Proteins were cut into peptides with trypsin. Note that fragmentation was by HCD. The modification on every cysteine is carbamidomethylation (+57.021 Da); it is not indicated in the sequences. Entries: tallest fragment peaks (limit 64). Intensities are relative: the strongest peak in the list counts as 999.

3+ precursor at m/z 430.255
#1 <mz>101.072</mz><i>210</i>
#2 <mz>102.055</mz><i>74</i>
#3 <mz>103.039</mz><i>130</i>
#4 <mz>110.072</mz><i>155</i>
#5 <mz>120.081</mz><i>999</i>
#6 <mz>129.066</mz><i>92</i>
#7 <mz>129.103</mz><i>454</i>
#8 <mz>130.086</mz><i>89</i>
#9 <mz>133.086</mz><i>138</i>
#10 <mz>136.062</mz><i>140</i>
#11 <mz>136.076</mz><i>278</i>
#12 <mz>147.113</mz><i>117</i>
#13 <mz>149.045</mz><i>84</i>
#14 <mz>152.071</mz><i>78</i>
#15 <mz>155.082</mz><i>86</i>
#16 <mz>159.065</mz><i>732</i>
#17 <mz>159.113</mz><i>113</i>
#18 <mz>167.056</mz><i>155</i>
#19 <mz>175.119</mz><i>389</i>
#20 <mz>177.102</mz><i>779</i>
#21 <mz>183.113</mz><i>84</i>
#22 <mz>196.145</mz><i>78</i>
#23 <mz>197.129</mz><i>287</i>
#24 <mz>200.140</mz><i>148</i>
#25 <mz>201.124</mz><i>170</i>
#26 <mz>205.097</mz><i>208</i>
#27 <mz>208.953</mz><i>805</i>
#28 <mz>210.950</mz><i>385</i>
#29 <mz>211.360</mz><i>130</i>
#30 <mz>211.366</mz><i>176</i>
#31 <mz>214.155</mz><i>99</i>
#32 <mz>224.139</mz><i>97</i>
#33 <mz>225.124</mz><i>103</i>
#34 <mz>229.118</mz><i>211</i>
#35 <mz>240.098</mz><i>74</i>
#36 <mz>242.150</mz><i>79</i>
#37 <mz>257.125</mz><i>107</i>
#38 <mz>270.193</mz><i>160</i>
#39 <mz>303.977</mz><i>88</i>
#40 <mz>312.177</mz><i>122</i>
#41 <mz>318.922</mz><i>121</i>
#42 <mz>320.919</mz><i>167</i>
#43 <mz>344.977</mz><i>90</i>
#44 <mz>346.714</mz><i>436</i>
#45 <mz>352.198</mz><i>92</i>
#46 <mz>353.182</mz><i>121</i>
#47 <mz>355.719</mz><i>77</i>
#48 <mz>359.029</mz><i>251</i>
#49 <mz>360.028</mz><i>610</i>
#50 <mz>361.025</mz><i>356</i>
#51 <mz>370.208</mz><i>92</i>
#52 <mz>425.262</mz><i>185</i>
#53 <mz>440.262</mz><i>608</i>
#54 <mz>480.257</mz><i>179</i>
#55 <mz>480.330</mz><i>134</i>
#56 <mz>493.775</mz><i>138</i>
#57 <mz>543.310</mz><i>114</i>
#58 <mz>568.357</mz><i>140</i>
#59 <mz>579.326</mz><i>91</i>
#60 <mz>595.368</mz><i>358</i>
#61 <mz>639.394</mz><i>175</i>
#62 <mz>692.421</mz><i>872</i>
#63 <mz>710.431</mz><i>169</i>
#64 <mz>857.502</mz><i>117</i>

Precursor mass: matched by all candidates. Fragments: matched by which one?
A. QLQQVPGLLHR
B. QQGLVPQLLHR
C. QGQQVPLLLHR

A - QLQQVPGLLHR. In terms of matched b and y ions, the counts are 8 for A, 4 for B and 3 for C.

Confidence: 0.99
Assignments:
- 175.119: y1
- 312.177: y2
- 425.262: y3
- 595.368: y5
- 692.421: y6
- 346.714: y6^2
- 242.150: b2
- 370.208: b3
- 224.139: b2-18
- 225.124: b2-17
- 352.198: b3-18
- 353.182: b3-17
- 480.257: b4-18
- 579.326: b5-18
- 101.072: a1
- 214.155: a2
- 110.072: immonium H
Probably co-isolated: GFVEFAAKPPAR (3+), giving b2 205.097, y4 440.262, y5 568.357, y6 639.394, y7 710.431, y8 857.502